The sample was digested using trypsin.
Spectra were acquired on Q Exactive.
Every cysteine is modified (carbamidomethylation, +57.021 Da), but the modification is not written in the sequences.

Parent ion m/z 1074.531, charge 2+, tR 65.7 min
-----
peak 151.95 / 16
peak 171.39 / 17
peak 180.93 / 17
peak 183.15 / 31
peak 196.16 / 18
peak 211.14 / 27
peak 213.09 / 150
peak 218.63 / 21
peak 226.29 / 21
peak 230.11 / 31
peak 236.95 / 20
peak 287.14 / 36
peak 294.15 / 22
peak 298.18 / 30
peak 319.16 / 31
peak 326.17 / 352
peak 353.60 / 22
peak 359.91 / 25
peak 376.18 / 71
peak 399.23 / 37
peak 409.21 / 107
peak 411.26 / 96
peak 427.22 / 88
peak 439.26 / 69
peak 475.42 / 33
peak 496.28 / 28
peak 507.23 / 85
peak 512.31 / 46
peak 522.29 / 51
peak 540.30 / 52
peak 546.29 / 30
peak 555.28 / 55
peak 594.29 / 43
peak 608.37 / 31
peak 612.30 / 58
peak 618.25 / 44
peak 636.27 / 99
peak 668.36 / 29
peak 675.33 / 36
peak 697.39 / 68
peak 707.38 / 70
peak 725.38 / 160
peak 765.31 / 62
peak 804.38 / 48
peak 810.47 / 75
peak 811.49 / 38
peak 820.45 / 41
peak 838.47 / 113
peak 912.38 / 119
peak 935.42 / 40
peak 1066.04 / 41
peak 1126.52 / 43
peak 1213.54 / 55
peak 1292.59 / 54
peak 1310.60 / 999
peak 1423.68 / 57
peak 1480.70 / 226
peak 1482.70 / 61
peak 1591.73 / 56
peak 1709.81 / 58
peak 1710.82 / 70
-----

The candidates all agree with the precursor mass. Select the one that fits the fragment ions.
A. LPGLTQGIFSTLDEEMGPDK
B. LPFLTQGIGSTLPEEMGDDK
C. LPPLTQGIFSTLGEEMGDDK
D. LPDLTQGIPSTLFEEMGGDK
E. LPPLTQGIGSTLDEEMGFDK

Best fit: D

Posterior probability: 99%
Fragment assignments: y3 +GDK at 319.16; y4 +G at 376.18; y5 +M at 507.23; y6 +E at 636.27; y7 +E at 765.31; y8 +F at 912.38; y10 +TL at 1126.52; y11 +S at 1213.54; y12 +P at 1310.60; y13 +I at 1423.68; y14 +G at 1480.70; y16 +TQ at 1709.81; b2 +LP at 211.14; b3 +D at 326.17; b4 +L at 439.26; b5 +T at 540.30; b6 +Q at 668.36; b7 +G at 725.38; b8 +I at 838.47; y6-H2O at 618.25; y12-H2O at 1292.59; y15-NH3 at 1591.73; b5-H2O at 522.29; b7-H2O at 707.38; a2 at 183.15; a3 at 298.18; a4 at 411.26; a5 at 512.31; a7 at 697.39; a8 at 810.47; int. PD at 213.09; int. TQ at 230.11; int. TQG at 287.14; int. IPST at 399.23; int. PDLT at 427.22; int. PSTLF at 546.29; int. PDLTQ at 555.28; int. PDLTQG at 612.30; int. PSTLFE at 675.33; y16 iso1 at 1710.82